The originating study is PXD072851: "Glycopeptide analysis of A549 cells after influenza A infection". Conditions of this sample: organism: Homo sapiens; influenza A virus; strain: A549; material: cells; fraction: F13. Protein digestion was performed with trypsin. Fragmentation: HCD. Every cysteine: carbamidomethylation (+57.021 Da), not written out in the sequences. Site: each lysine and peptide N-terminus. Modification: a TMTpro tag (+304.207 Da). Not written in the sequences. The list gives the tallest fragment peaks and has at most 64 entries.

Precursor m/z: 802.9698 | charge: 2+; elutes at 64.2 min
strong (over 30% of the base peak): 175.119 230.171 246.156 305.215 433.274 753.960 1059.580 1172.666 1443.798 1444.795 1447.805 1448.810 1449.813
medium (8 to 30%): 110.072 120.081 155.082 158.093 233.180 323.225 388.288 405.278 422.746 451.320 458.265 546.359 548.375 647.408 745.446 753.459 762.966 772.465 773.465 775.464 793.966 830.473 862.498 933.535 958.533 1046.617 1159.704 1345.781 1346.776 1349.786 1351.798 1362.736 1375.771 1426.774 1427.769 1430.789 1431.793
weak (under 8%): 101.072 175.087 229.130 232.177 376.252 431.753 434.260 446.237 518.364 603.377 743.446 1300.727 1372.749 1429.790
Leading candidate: QITQSALLAEAR [99%]
Modifications: only the fixed ones
Chemical formula: C63[13C]7H122N18[15N]2O22
Theoretical neutral mass: 1603.9218 Da
Mass error: +2.0 ppm
Matched intensity: 33%
Precursor neutral mass: 1603.925 Da
Order taken from the database: A9-E10
Fragment matches: 101.072 is imm. Q; 158.093 is y1-NH3+; 175.119 is y1+; 229.130 is y2-NH3+; 246.156 is y2+; 305.215 is tag ion; 405.278 is a1+; 433.274 is b1+; 446.237 is y4+; 518.364 is a2+; 546.359 is b2+; 647.408 is b3+; 743.446 is y7+; 775.464 is b4+; 793.966 is prec-H2O++; 830.473 is y8+; 862.498 is b5+; 933.535 is b6+; 958.533 is y9+; 1046.617 is b7+; 1059.580 is y10+; 1159.704 is b8+; 1172.666 is y11+